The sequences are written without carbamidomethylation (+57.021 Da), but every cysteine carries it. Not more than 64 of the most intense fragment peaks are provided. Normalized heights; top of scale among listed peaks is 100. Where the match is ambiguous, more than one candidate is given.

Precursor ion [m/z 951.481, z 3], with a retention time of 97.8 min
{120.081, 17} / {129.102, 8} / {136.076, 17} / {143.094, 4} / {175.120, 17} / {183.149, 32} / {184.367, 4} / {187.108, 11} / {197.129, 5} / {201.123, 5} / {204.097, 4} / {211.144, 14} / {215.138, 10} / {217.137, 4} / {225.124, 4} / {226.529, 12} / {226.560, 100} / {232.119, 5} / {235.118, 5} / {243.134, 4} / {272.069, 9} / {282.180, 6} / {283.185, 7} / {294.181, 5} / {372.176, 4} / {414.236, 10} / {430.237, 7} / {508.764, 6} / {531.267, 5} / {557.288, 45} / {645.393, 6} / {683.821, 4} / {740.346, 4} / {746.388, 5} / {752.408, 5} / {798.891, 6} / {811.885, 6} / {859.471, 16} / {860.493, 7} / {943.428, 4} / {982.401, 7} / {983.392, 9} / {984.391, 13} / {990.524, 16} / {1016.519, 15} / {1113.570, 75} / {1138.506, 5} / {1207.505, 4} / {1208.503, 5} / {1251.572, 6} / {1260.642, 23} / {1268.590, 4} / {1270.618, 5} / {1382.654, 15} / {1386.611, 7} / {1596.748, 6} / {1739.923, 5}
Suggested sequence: HPINLGNIMYDNPIFPPCTAEAVLR (high, 99%)
Theoretical neutral mass: 2851.4149 Da; Species: Fervidobacterium pennivorans; Precursor neutral mass: 2851.421 Da; Residues whose order the peaks leave open: H1-P2, I3-N7, Y10-D11, P17-A20, E21-L24
Marked peaks:
| m/z | ion |
|---|---|
| 120.081 | Imm-F |
| 136.076 | Imm-Y |
| 175.120 | y(1) |
| 183.149 | internal PI-CO |
| 211.144 | internal PI |
| 235.118 | b(2) |
| 294.181 | y(5)++ |
| 430.237 | b(8)++ |
| 508.764 | y(9)++ |
| 557.288 | y(10)++ |
| 740.346 | b(13)++ |
| 746.388 | b(7) |
| 859.471 | b(8) |
| 990.524 | b(9) |
| 1016.519 | y(9) |
| 1113.570 | y(10) |
| 1251.572 | b(11)-NH3 |
| 1260.642 | y(11) |
| 1268.590 | b(11) |
| 1382.654 | b(12) |

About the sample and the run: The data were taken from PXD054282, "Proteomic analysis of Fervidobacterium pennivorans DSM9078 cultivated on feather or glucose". Derived from Fervidobacterium pennivorans DSM 9078. The sample: strain: DSM 9078; genome: CP003260. The protease used was trypsin. Data were collected on Orbitrap Exploris 480.